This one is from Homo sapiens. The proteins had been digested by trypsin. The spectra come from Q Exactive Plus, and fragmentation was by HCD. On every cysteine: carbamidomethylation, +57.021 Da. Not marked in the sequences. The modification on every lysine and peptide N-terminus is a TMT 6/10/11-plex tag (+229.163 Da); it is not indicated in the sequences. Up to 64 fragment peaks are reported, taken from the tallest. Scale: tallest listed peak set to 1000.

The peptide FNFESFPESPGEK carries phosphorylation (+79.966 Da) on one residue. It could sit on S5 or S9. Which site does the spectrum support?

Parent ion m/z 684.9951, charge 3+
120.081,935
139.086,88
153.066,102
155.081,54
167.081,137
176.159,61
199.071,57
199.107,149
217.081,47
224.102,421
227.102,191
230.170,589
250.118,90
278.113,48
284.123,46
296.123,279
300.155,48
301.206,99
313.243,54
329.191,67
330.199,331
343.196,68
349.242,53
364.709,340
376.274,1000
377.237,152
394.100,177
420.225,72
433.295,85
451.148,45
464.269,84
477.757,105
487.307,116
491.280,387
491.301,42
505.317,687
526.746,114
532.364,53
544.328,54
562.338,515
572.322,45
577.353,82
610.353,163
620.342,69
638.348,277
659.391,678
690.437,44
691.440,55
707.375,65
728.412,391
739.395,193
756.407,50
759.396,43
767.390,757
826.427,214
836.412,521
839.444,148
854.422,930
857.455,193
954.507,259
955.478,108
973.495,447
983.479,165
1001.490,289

The site is S9, that is, FNFESFPES(+79.97)PGEK. A fit to y7^2+ at 526.746, b5 at 854.422 and b6 at 1001.490 is obtained with S9 and not with S5.

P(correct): 99%
Peak annotations: 376.27 (y1), 120.08 (imm. F), 854.42 (b5), 767.39 (b4), 505.32 (y2), 659.39 (y4), 230.17 (intact tag), 836.41 (b5-H2O), 562.34 (y3), 973.50 (a6), 728.41 (y5-H3PO4), 491.28 (b2), 364.71 (y5-H3PO4^2+), 330.20 (y4^2+), 1001.49 (b6), 638.35 (b3), 954.51 (y7-H3PO4), 826.43 (a5), 739.40 (a4), 857.46 (y6-H3PO4), 227.10 (int PE), 394.10 (int PES(+79.97)), 983.48 (b6-H2O), 610.35 (a3), 377.24 (b1), 199.11 (int PE-CO), 487.31 (y2-H2O), 526.75 (y7^2+), 477.76 (y7-H3PO4^2+), 620.34 (b3-H2O), 199.07 (int ES-H2O), 544.33 (y3-H2O), 155.08 (int PG), 349.24 (a1), 217.08 (int ES), 284.12 (int PGE)